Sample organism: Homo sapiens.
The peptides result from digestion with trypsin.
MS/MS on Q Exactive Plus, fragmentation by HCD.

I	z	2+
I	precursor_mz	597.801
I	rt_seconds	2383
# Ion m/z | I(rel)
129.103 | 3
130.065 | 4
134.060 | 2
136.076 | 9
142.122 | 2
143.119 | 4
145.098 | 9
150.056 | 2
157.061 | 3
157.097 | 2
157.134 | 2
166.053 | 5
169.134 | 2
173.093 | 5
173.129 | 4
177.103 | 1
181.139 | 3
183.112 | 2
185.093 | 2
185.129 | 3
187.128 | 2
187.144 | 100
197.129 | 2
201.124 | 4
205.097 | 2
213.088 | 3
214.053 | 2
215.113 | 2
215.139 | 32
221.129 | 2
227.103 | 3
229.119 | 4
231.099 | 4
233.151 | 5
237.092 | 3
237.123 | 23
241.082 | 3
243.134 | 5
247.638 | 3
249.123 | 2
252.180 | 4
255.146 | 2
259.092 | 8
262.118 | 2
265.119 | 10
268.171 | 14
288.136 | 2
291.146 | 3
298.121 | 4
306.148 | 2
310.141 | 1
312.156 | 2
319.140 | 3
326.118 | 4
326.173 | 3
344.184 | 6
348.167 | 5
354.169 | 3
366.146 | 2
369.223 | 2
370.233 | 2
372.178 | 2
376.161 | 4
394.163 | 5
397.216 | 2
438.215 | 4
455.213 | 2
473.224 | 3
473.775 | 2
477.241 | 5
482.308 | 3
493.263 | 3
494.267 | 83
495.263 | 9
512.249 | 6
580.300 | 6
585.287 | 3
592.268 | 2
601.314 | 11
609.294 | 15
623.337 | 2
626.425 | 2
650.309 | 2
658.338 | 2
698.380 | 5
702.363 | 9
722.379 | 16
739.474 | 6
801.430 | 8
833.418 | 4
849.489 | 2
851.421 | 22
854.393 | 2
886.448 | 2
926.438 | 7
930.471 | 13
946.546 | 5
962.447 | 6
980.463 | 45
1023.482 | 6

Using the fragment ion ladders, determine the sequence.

The precursor appears at m/z 597.801 with charge 2+; its neutral mass is 1193.587 Da.

y ions in order from the C-terminus, measured from water plus a proton (19.018):
y1 181.139: +162.121 = R(+6.02)
y2 268.171: +87.032 = S
y3 397.216: +129.045 = E
y4 494.267: +97.051 = P
y5 609.294: +115.027 = D
y6 722.379: +113.085 = L/I
y7 851.421: +129.042 = E
y8 980.463: +129.042 = E
End of the y ladder to MH+: 214.13 = perhaps L/I + T (order unknown)

The b ladder begins at 1.007 (a proton) and is read from the N-terminus:
b2 215.139: +214.132 = perhaps L/I + T (order unknown)
b3 344.184: +129.045 = E
b4 473.224: +129.040 = E

What the steps support is {214.132}EELDPESR(+6.02); they leave the rest open. L = Leu or Ile.

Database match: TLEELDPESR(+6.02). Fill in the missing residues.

TL weighs 214.132, for the gap of 214.132.
Total: 1193.587 Da calculated, 1193.587 Da from the precursor.

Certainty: 99%
Peak assignments: 181.139: y1; 185.093: internal-DP-CO; 187.144: a2; 197.129: b2-H2O; 201.124: internal-LD-CO; 213.088: internal-DP; 215.139: b2; 227.103: internal-PE; 229.119: internal-LD; 231.099: internal-EE-CO; 241.082: internal-EE-H2O; 243.134: internal-LE; 259.092: internal-EE; 268.171: y2; 326.173: b3-H2O; 344.184: b3; 354.169: internal-LEE-H2O; 372.178: internal-LEE; 397.216: y3; 455.213: b4-H2O; 473.224: b4; 477.241: y4-NH3; 494.267: y4; 592.268: y5-NH3; 609.294: y5; 722.379: y6; 833.418: y7-H2O; 851.421: y7; 962.447: y8-H2O; 980.463: y8